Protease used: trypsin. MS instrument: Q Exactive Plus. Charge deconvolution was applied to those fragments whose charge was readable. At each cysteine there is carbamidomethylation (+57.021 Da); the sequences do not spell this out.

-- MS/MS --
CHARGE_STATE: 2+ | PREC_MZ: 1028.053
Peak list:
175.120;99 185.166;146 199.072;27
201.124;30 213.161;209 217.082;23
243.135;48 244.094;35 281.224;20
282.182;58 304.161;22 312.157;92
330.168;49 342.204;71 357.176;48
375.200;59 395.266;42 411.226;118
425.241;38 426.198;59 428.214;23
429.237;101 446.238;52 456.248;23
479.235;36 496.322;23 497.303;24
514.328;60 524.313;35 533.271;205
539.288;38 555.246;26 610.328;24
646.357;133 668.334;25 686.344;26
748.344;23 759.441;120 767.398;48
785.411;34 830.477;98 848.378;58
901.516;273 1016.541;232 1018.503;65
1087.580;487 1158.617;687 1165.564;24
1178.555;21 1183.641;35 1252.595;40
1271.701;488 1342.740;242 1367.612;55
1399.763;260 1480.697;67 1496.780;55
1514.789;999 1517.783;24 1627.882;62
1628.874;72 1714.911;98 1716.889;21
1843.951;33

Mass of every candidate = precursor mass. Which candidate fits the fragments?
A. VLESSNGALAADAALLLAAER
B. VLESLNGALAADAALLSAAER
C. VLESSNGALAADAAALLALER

B.

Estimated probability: 99%
Peak assignments:
* 1158.617 = y12
* 1271.701 = y13
* 1087.580 = y11
* 901.516 = y9
* 1399.763 = y15
* 1342.740 = y14
* 1016.541 = y10
* 213.161 = b2
* 533.271 = y5
* 185.166 = a2
* 646.357 = y6
* 759.441 = y7
* 411.226 = b4-H2O
* 429.237 = b4
* 175.120 = y1
* 830.477 = y8
* 312.157 = int. LES-H2O
* 342.204 = b3
* 375.200 = y3
* 1496.780 = y16-NH3
* 446.238 = y4
* 330.168 = int. LES
* 243.135 = int. LE
* 767.398 = b8-NH3
* 524.313 = b5-H2O
* 201.124 = int. SL
* 199.072 = int. ES-H2O
* 217.082 = int. ES
* 304.161 = y2